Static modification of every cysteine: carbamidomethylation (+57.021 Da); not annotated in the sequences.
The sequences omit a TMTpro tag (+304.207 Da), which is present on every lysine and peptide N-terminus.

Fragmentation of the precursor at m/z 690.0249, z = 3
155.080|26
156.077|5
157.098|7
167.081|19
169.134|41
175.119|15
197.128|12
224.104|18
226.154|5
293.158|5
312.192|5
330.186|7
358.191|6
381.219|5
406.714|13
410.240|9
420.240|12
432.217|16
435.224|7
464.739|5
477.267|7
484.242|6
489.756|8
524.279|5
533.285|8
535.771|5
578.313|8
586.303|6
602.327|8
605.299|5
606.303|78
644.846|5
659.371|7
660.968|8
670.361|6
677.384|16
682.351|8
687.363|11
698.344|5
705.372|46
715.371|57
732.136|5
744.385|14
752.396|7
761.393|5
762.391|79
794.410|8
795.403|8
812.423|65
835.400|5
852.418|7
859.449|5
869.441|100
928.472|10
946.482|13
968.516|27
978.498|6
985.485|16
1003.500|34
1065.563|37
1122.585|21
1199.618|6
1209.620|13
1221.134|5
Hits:
- DGEVGPSGPVGPP[Oxidation]GLAGER: 90%
Modified residues: oxidation on P13 | Calculated mass: 2067.0557 Da | Error: -1.4 ppm | Explained intensity: 82% | Observed mass: 2067.053 Da | Stretches of unproven order: G14-L15, A16-E18
Peak labels:
155.080  internal-GP
157.098  internal-VG
169.134  internal-PV-CO
175.119  y1+
197.128  internal-PV
358.191  y7++
406.714  y8++
420.240  b1+
432.217  y4+
435.224  y9++
477.267  b2+
524.279  y11-H2O++
533.285  y11++
578.313  a3+
602.327  y6+
606.303  b3+
682.351  y15++
687.363  b4-H2O+
698.344  y7-NH3+
705.372  b4+
715.371  y7+
744.385  b5-H2O+
762.391  b5+
794.410  y8-H2O+
795.403  y8-NH3+
812.423  y8+
852.418  y9-NH3+
859.449  b6+
869.441  y9+
928.472  b7-H2O+
946.482  b7+
968.516  y10+
985.485  b8-H2O+
1003.500  b8+
1065.563  y11+
1122.585  y12+
1199.618  b10+
1209.620  y13+

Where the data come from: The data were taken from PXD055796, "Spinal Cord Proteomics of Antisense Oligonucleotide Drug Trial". Origin (species): Homo sapiens. Experimental condition: run type: fraction series; material: spinal cord tissue; extract: high-pH reversed-phase peptide fraction; fraction: 43. The digesting enzyme was trypsin. Data were collected with HCD fragmentation on Orbitrap Astral.